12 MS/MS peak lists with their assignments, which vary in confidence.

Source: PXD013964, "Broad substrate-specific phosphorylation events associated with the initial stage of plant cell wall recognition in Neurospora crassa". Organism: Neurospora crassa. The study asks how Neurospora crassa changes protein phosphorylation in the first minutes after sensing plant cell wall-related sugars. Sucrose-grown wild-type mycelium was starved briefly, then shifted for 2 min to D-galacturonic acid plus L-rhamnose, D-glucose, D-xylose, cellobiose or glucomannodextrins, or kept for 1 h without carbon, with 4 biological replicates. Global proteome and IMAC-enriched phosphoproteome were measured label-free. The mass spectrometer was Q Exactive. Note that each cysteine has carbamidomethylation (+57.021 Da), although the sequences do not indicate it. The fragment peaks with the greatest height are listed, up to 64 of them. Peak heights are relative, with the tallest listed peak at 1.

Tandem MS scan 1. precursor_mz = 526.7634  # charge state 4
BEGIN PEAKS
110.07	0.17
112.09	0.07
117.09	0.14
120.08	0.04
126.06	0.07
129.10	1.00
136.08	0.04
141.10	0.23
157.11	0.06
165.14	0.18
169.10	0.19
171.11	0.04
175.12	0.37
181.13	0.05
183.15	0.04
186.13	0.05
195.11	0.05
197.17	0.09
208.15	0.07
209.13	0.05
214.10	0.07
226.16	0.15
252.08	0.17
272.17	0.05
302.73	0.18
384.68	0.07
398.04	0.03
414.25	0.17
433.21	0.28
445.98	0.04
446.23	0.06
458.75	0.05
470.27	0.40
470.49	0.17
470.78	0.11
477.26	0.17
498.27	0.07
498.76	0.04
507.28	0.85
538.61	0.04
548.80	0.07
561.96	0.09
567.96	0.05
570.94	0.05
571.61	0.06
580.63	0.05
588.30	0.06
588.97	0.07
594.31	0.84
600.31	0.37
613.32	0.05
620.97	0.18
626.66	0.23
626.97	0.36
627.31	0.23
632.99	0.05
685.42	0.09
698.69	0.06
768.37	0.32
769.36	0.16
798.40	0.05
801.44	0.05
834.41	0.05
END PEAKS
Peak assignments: nothing assigned
Plausible peptides: no confident match

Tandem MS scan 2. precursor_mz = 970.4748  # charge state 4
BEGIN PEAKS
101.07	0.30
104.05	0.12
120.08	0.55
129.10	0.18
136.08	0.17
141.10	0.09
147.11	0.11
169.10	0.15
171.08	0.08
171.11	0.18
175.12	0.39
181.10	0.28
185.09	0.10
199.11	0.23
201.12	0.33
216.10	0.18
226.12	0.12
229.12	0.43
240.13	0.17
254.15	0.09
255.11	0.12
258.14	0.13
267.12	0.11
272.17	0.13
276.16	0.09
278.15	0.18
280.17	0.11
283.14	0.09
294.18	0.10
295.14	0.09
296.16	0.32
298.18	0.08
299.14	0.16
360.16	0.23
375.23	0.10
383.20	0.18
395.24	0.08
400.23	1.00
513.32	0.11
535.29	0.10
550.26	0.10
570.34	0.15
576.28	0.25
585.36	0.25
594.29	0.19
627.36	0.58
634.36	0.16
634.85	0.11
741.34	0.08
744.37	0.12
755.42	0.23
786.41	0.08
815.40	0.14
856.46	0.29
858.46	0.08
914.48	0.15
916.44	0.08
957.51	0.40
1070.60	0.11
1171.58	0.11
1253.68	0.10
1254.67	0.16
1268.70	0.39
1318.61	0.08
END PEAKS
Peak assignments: nothing assigned
Plausible peptides: unknown

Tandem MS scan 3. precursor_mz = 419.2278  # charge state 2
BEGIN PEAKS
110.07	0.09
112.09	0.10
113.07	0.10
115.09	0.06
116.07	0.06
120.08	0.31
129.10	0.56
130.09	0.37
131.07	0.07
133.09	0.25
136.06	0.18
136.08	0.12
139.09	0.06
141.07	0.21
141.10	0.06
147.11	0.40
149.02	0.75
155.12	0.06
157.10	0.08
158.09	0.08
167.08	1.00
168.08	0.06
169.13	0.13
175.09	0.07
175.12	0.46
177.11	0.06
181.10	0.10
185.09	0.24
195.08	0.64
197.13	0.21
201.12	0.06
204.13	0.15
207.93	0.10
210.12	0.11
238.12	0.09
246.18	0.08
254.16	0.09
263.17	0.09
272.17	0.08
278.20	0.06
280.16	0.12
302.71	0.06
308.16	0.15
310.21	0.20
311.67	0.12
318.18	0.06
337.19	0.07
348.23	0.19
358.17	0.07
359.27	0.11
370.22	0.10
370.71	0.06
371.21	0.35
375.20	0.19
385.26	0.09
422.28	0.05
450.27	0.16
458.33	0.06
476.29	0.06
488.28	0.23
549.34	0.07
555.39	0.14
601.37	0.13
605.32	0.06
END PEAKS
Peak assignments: nothing assigned
Plausible peptides: no reliable match

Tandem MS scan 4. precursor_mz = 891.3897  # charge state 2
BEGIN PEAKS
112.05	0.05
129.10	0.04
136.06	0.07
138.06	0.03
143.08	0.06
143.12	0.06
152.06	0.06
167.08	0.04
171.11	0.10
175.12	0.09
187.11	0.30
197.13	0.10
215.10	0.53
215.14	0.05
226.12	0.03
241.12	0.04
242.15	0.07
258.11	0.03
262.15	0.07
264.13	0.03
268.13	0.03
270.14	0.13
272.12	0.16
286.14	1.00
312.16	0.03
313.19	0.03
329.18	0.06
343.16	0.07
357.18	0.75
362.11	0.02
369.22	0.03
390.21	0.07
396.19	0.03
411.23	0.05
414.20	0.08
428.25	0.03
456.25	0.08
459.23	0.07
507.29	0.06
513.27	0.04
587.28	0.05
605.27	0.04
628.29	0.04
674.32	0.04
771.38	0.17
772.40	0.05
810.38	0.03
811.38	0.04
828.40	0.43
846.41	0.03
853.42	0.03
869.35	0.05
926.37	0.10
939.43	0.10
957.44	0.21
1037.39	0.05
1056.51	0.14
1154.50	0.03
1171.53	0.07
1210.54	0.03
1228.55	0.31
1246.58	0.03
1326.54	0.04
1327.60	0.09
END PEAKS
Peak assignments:
286.14 → b3
357.18 → b4
215.10 → b2
828.40 → y8-H3PO4
1228.55 → y12-H3PO4
187.11 → a2
957.44 → y9-H3PO4
771.38 → y7-H3PO4
272.12 → int. VGD
1056.51 → y10-H3PO4
171.11 → int. VA
926.37 → y8
175.12 → y1
456.25 → b5
390.21 → y3
262.15 → y2
343.16 → int. AVGD
242.15 → int. VAA
459.23 → y4-H3PO4
1171.53 → y11-H3PO4
143.12 → int. VA-CO
143.08 → int. AA
329.18 → a4
869.35 → y7
628.29 → b7
513.27 → b6
1326.54 → y12
674.32 → y6-H3PO4
268.13 → b3-H2O
428.25 → a5
Plausible peptides: {"DVAAVGDVEGPSQS[+79.9663]QSR": "probable"}
Backbone bonds with an ion: 11 of 16
Order not shown by the fragments: D1-V2, V8-E9, P11-S14

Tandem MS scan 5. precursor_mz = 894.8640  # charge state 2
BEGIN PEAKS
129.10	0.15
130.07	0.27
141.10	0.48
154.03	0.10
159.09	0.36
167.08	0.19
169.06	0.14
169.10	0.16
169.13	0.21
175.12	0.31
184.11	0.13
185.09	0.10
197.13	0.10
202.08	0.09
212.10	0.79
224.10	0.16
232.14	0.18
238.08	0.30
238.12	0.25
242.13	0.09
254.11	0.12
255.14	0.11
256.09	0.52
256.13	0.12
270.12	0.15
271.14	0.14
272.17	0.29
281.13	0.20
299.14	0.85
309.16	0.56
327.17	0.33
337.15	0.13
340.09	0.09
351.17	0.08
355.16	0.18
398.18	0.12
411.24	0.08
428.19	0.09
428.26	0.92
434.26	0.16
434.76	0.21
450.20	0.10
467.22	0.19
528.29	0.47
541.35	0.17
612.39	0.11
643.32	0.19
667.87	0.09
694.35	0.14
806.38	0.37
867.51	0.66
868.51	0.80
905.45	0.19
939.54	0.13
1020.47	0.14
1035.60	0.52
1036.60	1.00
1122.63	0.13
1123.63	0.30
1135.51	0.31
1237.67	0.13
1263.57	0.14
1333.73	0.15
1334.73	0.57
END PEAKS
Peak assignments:
528.29 → y4
806.38 → y6
159.09 → immonium W
175.12 → y1
1135.51 → y9
272.17 → y2
905.45 → y7
643.32 → y5
1020.47 → y8
1263.57 → y10
255.14 → y2-NH3
428.19 → b4-H3PO4
340.09 → b3
Plausible peptides: {"AS[+79.9663]TWQDDVYDQQPR": "possible", "AST[+79.9663]WQDDVYDQQPR": "possible"}

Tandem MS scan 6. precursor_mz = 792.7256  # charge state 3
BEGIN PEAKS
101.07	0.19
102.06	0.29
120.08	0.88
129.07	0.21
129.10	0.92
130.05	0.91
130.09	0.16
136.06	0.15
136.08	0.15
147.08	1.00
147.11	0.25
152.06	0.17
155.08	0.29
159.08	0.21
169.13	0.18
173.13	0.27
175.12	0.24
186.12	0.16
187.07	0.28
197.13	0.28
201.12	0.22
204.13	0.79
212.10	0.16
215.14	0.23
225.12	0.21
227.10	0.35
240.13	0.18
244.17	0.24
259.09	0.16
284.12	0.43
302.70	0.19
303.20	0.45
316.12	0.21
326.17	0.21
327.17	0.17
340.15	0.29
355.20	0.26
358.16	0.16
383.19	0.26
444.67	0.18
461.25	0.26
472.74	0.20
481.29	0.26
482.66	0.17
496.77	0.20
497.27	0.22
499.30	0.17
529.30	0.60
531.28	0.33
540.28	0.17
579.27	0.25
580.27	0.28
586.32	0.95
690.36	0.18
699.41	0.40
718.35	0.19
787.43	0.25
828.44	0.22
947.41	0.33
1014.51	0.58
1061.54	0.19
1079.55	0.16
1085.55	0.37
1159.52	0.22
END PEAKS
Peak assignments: nothing assigned
Plausible peptides: none found

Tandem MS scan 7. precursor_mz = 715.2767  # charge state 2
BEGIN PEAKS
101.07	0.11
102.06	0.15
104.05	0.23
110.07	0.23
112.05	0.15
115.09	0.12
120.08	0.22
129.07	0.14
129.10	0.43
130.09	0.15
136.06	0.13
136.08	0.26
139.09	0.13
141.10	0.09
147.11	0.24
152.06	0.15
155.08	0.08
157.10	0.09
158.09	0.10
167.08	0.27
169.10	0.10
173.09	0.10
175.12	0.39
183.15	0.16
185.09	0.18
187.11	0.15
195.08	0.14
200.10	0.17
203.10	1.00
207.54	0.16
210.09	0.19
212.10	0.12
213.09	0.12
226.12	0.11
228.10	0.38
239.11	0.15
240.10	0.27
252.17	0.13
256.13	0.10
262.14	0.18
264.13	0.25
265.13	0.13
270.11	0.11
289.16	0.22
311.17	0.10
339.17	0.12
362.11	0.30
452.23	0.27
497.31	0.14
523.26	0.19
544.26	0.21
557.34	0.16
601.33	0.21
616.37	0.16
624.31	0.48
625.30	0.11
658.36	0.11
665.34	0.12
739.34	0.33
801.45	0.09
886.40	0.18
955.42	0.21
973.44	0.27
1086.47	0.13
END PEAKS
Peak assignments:
624.31 → y6
175.12 → y1
228.10 → b3-H2O
739.34 → y7
452.23 → y4
136.08 → immonium Y
104.05 → immonium M
289.16 → y3
120.08 → immonium F
955.42 → y9-H3PO4
523.26 → y5
886.40 → y8
1086.47 → y10-H3PO4
625.30 → y6 M+1
158.09 → y1-NH3
Plausible peptides: {"GSTMS[+79.9663]FDTAYGGR": "likely", "GST[+79.9663]MSFDTAYGGR": "unlikely", "GS[+79.9663]TMSFDTAYGGR": "unlikely"}

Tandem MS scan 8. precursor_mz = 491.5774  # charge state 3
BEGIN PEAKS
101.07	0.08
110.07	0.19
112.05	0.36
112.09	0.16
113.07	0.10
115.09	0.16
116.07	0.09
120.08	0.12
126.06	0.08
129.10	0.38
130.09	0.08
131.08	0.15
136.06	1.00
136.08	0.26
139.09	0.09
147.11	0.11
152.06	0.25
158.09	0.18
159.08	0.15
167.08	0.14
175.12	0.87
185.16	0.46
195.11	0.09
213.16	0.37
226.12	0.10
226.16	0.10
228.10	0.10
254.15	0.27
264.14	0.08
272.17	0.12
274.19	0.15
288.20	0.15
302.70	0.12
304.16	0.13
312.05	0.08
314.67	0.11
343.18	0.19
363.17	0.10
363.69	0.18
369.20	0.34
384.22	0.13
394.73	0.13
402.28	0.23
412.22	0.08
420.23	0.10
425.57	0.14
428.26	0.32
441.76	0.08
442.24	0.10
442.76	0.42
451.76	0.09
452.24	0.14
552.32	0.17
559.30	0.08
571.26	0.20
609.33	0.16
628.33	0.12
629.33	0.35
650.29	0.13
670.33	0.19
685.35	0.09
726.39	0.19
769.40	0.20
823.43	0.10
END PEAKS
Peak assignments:
175.12 → y1
629.33 → y5
726.39 → y6
363.69 → y6^2+
158.09 → y1-NH3
552.32 → b6-H3PO4
112.09 → immonium R-NH3
650.29 → b6
384.22 → b4-H3PO4
304.16 → y2
823.43 → y7
412.22 → y7^2+
Plausible peptides: {"KSVS[+79.9663]PAPPPVEER": "likely", "KS[+79.9663]VSPAPPPVEER": "unlikely"}

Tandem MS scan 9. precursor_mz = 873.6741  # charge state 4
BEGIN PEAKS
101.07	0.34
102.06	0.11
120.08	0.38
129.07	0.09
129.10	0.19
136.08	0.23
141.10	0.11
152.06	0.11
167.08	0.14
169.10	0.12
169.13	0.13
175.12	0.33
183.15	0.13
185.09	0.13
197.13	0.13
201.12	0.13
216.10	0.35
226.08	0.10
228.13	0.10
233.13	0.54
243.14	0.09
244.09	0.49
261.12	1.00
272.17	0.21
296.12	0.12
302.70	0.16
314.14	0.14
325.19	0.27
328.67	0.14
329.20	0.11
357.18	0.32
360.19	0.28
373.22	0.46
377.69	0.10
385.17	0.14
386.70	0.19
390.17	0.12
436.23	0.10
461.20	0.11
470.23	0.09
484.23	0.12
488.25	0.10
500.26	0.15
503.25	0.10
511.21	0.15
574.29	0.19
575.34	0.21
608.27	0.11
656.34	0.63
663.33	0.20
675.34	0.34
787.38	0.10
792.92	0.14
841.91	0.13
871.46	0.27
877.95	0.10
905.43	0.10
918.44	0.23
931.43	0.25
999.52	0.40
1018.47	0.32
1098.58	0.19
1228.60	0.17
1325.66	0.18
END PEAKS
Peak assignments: nothing assigned
Plausible peptides: none found

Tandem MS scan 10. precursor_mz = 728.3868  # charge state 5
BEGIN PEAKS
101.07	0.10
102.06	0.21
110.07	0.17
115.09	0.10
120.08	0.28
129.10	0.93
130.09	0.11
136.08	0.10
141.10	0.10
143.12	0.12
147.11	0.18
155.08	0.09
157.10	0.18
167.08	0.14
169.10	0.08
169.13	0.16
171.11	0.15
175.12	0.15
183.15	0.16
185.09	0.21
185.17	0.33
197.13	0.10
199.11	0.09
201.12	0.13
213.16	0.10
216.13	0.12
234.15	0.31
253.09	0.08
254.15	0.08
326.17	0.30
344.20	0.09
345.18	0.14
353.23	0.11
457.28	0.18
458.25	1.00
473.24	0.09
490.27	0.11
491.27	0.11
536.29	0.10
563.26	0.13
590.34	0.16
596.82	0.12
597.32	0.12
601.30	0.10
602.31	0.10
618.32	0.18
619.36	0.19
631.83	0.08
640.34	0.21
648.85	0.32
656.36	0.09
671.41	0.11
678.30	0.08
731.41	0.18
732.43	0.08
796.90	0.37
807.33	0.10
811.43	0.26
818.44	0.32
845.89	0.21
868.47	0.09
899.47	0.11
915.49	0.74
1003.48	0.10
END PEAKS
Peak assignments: nothing assigned
Plausible peptides: no peptide assigned

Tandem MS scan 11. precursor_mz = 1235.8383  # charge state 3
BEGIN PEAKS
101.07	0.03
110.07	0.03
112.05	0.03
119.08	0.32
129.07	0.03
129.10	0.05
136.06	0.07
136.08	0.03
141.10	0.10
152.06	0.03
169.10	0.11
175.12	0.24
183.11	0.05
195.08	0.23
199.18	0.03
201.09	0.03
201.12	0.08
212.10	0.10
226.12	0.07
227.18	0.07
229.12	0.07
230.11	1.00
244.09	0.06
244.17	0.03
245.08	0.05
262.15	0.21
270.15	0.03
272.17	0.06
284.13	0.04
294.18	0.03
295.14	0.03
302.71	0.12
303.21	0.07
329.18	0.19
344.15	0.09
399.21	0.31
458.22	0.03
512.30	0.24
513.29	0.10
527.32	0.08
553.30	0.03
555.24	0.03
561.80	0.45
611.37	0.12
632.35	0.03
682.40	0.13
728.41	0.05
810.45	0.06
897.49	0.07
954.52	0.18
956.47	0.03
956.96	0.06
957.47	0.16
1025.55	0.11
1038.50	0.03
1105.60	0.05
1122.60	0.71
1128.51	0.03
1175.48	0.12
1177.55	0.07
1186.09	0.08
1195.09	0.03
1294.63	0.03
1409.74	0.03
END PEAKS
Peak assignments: nothing assigned
Plausible peptides: unknown

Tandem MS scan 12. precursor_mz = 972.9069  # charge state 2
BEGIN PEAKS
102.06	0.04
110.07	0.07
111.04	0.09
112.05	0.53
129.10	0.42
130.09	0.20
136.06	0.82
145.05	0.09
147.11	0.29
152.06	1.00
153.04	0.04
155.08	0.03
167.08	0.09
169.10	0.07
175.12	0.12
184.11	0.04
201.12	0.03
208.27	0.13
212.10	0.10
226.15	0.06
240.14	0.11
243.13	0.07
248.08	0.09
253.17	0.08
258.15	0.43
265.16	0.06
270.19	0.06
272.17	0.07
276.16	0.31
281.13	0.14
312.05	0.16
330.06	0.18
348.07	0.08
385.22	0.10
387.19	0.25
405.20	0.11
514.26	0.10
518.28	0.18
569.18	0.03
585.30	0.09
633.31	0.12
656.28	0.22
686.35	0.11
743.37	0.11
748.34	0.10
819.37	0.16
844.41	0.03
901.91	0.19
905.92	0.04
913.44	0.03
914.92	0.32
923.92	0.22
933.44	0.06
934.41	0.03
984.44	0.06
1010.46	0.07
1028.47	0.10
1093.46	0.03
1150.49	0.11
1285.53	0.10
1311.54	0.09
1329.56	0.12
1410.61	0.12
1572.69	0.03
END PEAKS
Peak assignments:
258.15 → y2-H2O
129.10 → y1-H2O
276.16 → y2
147.11 → y1
387.19 → y3-H2O
923.92 → prec-H3PO4^2+
130.09 → y1-NH3
518.28 → y4
819.37 → y7
633.31 → y5
1329.56 → b13-H3PO4
743.37 → b7
405.20 → y3
686.35 → b6
1028.47 → b10-H3PO4
385.22 → b3
514.26 → b4
585.30 → b5
253.17 → b2-NH3
270.19 → b2
102.06 → immonium E
913.44 → b9-H3PO4
844.41 → b8
934.41 → y8
Plausible peptides: {"IRDEATGTS[+79.9663]DGEDLEEK": "probable", "IRDEATGT[+79.9663]SDGEDLEEK": "unlikely"}
Backbone bonds with an ion: 14 of 16
Order not shown by the fragments: I1-R2, G11-E12